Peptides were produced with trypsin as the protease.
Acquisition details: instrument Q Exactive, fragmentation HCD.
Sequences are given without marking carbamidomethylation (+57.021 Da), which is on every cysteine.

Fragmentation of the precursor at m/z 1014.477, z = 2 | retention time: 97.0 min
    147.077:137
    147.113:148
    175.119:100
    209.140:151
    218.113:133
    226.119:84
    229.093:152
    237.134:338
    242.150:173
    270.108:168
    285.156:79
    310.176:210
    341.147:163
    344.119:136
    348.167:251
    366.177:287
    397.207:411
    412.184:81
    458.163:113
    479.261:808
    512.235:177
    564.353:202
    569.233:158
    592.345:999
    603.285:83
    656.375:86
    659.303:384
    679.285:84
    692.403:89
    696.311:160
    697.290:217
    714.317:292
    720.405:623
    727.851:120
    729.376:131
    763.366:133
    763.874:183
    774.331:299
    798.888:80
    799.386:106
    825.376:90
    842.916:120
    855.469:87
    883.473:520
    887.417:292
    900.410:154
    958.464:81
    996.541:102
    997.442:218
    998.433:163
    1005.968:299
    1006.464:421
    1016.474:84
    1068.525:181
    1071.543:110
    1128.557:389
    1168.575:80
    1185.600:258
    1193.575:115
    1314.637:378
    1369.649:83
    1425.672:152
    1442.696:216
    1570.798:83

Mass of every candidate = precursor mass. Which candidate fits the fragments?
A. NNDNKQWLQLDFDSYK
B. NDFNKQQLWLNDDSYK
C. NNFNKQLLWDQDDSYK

NNDNKQWLQLDFDSYK, labeled A. Compare the matched b and y ions: 17 for A, 4 for B and 5 for C.

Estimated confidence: 0.99
Assigned peaks: 147.113 y1, 310.176 y2, 397.207 y3, 512.235 y4, 659.303 y5, 774.331 y6, 887.417 y7, 1128.557 y9, 1314.637 y10, 1442.696 y11, 1570.798 y12, 842.916 y13(2+), 229.093 b2, 344.119 b3, 458.163 b4, 714.317 b6, 1369.649 b11, 1425.672 y11-NH3, 569.233 b5-NH3, 696.311 b6-H2O, 697.290 b6-NH3, 1005.968 precursor-NH3(2+), 1006.464 precursor-NH3(2+) M+1